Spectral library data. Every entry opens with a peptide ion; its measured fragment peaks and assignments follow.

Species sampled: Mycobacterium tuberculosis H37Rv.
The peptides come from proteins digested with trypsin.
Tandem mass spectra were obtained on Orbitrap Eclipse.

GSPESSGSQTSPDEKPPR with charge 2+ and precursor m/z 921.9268
125.663, 77
128.122, 81
141.931, 80
145.049, 75
171.696, 83
175.120, 158 (y1)
181.666, 273
221.756, 97
227.103, 116 (PE internal)
250.769, 99
318.415, 116
369.226, 746 (y3)
414.254, 122
497.322, 258 (y4)
626.364, 283 (y5)
644.279, 116
736.855, 171 (y14^2+)
838.445, 328 (y7)
840.895, 141 (y16-H2O^2+)
841.396, 165 (y16-NH3^2+)
849.901, 1000 (y16^2+)
912.922, 187 (prec-H2O^2+)
913.410, 262 (prec-NH3^2+)
925.479, 312 (y8)
1026.523, 412 (y9)
1154.564, 146
1298.635, 267 (y12)
1385.662, 208 (y13)
Chance of being right: 99%

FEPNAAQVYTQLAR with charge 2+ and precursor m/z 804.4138
110.071, 62
120.081, 301 (immonium F)
127.086, 62
129.102, 110
136.075, 108 (immonium Y)
141.102, 57
145.097, 78
147.113, 59
155.082, 130
158.092, 114 (y1-NH3)
167.081, 88
173.092, 72
175.119, 413 (y1)
184.108, 72
185.165, 63
186.089, 64
201.123, 58
212.103, 415
213.087, 56
226.119, 277
229.127, 65 (y2-NH3)
246.156, 75 (y2)
249.124, 153 (a2)
255.145, 134
277.118, 72 (b2)
283.141, 384 (PNA internal)
286.153, 57
287.058, 61
292.176, 77
309.156, 88
323.136, 98
330.192, 1000
337.151, 79
354.178, 107 (PNAA internal)
394.172, 71
427.245, 72
457.255, 111
476.249, 59
482.238, 61 (PNAAQ internal)
487.264, 144
501.280, 109
519.289, 66
588.325, 240
659.350, 364
679.343, 63
715.447, 176
751.410, 382 (y6)
758.417, 240
850.480, 334 (y7)
869.445, 66
871.500, 168
914.351, 78
961.513, 88 (y8-NH3)
970.569, 72
978.537, 308 (y8)
1029.380, 65
1049.573, 322 (y9)
1100.426, 64
1120.611, 226 (y10)
1234.656, 143 (y11)
1255.692, 58
1331.709, 125 (y12)
1343.533, 74
1384.742, 59
Chance of being right: 99%

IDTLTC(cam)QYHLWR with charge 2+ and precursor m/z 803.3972
129.102, 161
173.129, 109
175.119, 649 (y1)
181.654, 205
183.112, 114
186.124, 320
187.144, 250 (TL-CO internal)
201.124, 201 (a2)
215.139, 113 (TL internal)
217.082, 158 (DT internal)
229.118, 461 (b2)
311.173, 114
312.157, 436 (b3-H2O)
330.191, 808
331.125, 116
361.199, 596 (y2)
363.177, 125
413.204, 119
457.257, 237 (y3-NH3)
474.283, 666 (y3)
531.750, 121 (y7^2+)
573.352, 166
576.290, 142
582.281, 235 (y8^2+)
611.342, 471 (y4)
639.321, 129
679.332, 113
689.359, 211
689.845, 168
702.396, 188
737.365, 119
739.394, 141
744.399, 138
747.361, 115
760.413, 132
774.409, 459 (y5)
776.419, 119
786.423, 334
787.413, 348
794.896, 141 (prec-NH3^2+)
830.454, 620
835.895, 234
847.448, 151
877.420, 148
885.427, 228 (y6-NH3)
901.488, 145
902.469, 423 (y6)
945.483, 452
1028.504, 135
1046.524, 516
1062.033, 137
1062.502, 936 (y7)
1064.494, 200
1073.531, 127
1086.616, 229
1090.531, 508
1105.520, 119
1147.529, 123
1163.541, 1000 (y8)
1203.605, 246
1206.559, 401
1208.626, 133
1276.636, 247 (y9)
1378.681, 118
Chance of being right: 99%